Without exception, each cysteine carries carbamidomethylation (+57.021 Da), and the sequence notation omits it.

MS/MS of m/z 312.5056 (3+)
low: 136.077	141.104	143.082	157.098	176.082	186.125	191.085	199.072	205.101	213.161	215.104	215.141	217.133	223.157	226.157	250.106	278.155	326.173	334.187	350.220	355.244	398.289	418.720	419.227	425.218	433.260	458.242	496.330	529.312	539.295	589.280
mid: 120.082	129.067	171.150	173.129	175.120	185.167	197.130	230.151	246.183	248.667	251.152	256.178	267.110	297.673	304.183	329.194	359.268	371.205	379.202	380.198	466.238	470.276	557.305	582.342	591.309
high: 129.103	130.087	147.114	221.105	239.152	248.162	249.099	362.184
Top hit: VRVDSMTK
Reliability: high, 99%
Modifications: none | Chemical formula: C38H70N12O13S | Mass error: +4.7 ppm | Share of listed intensity explained: 48% | Bonds covered: 7 of 7 | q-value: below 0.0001 | Protein match: T-complex protein 1 subunit beta (CCT2, Q940P8) | Position in protein: 251-258 | Measured neutral mass: 934.495 Da
Peak assignments:
129.103: y1-H2O
130.087: y1-NH3
147.114: y1
230.151: y2-H2O
239.152: b2-NH3
248.162: y2
256.178: b2
355.244: b3
371.205: RVD internal
379.202: y3
418.720: y7 2+
466.238: y4
470.276: b4
529.312: a5
539.295: b5-H2O
557.305: b5

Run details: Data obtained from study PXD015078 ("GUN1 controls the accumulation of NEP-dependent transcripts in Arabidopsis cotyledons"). Source organism: Arabidopsis thaliana. Experimental condition: strain: Col-0; genotype: wild type; material: seedlings (cotyledons); treatment: lincomycin; time: 6 days after sowing; extract: soluble protein fraction. The protease here was trypsin. MS used: Q Exactive.